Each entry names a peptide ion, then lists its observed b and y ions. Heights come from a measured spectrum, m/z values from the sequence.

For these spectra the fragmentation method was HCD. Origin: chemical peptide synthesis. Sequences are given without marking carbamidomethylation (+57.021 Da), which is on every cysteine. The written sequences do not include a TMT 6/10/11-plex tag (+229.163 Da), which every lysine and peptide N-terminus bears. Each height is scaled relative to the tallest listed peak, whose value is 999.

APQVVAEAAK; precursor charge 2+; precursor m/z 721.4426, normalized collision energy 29
301.207 999 b1
376.276 170 y1
398.260 20 b2
447.313 130 y2
518.350 210 y3
526.319 70 b3
571.343 420 y9²⁺
625.387 180 b4
647.393 140 y4
718.430 350 y5
724.456 190 b5
795.493 70 b6
817.498 250 y6
916.567 110 y7
924.535 110 b7
995.572 80 b8
1044.625 30 y8
1066.609 70 b9
1141.678 749 y9

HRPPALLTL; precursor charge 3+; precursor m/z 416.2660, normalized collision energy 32
132.102 350 y1
233.150 170 y2
262.169 10 b2²⁺
359.222 10 b4²⁺
367.229 20 b1
394.740 240 b5²⁺
451.282 999 b6²⁺
507.824 869 b7²⁺
523.330 40 b2
558.348 280 b8²⁺
788.473 30 b5
901.557 130 b6
1014.641 20 b7

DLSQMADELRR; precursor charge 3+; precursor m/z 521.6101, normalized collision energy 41
166.114 20 y2²⁺
175.119 999 y1
222.656 240 y3²⁺
287.177 410 y4²⁺
331.220 50 y2
344.690 40 y5²⁺
345.197 659 b1
380.209 30 y6²⁺
444.304 120 y3
445.729 40 y7²⁺
458.281 569 b2
545.313 549 b3
553.275 30 y9²⁺
573.347 100 y4
609.817 90 y10²⁺
673.372 490 b4
688.374 40 y5
694.856 30 b10²⁺
759.411 90 y6
804.412 90 b5
875.449 60 b6
990.476 100 b7
1119.519 40 b8

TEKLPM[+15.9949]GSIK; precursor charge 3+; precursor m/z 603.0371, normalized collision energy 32
331.218 70 b1
376.276 210 y1
390.728 10 y5²⁺
409.263 230 b3²⁺
439.254 190 y6²⁺
460.260 110 b2
465.805 999 b4²⁺
489.360 100 y2
514.331 80 b5²⁺
576.392 90 y3
587.849 130 b6²⁺
616.360 50 b7²⁺
633.413 270 y4
659.876 80 b8²⁺
674.425 80 y8²⁺
738.947 60 y9²⁺
780.449 60 y5
817.518 100 b3
877.501 210 y6
930.602 130 b4
990.586 20 y7
1431.828 20 b9

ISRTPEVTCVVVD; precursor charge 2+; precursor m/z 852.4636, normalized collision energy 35
134.045 10 y1
233.113 80 y2
343.254 60 b1
457.269 90 b6²⁺
506.803 40 b7²⁺
557.327 70 b8²⁺
586.387 30 b3
637.342 999 b9²⁺
686.876 829 b10²⁺
736.411 639 b11²⁺
785.945 110 b12²⁺
913.530 50 b6
1012.599 20 b7
1113.646 30 b8
1273.677 60 b9
1372.746 60 b10
1471.814 30 b11